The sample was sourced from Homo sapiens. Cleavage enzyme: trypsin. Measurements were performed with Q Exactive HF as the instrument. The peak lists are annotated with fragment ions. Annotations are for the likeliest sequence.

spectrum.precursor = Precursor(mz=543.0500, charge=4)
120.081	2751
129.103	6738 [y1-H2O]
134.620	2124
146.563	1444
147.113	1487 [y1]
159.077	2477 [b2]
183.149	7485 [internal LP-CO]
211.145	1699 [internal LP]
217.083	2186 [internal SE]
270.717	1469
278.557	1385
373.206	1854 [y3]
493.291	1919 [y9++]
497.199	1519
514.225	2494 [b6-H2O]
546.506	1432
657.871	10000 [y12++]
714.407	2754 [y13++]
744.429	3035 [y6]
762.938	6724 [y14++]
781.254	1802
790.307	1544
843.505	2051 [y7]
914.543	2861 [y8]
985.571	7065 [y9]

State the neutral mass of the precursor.
A neutral mass of 2168.171 Da follows from (m/z − 1.00728) × 4.

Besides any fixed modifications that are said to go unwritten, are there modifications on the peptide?
Negative.

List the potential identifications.
ASNTSALPISEIAAVSKRPEK
Confidence in the match: high